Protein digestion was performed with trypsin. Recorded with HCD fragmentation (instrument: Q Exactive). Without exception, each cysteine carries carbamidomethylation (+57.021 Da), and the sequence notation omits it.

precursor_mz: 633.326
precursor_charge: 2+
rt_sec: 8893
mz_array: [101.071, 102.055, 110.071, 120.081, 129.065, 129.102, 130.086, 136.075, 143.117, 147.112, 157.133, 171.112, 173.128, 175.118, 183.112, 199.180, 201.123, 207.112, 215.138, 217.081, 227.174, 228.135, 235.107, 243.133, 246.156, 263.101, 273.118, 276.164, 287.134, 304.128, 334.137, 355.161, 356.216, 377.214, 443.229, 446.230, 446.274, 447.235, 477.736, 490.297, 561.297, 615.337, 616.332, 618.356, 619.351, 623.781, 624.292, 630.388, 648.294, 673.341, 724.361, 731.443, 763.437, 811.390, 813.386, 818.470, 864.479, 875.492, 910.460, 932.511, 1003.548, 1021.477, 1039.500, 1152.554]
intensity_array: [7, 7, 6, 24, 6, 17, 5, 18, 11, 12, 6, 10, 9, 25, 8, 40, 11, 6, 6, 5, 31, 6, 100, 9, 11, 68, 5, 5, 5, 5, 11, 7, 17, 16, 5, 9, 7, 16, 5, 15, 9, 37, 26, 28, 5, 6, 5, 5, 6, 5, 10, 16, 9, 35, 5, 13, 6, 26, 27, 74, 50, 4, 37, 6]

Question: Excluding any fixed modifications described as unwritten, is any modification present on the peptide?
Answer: No, there is none to report.

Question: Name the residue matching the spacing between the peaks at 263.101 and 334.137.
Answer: Between the peaks lies a gap of 71.036, matching alanine (A), for which the residue mass is 71.037.

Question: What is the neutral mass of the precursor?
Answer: 1264.637 Da, obtained as 2 × (m/z − 1.00728).

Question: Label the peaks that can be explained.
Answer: y1 175.12, y2 276.16, y3 377.21, y4 490.30, y5 618.36, y6 731.44, y7 818.47, y8 875.49, y9 932.51, y10 1003.55, b2 263.10, b3 334.14, b7 648.29, a2 235.11, int. AG 129.07, int. SL-CO 173.13, int. SL-H2O 183.11, int. SL 201.12, int. LT 215.14, int. AGGS 273.12, imm. Q 101.07, imm. F 120.08

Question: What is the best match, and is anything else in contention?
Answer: DFAGGSLQLTTR (confidence 0.99)

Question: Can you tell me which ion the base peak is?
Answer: The peak at m/z 235.107 is a2: the first 2 residues (DF), charge 1+, minus CO.

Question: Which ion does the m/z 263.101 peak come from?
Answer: It is b2 at m/z 263.101: the first 2 residues (DF), charge 1+.

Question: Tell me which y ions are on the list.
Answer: y1, y2, y3, y4, y5, y6, y7, y8, y9 and y10.

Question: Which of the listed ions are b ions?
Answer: b2, b3 and b7.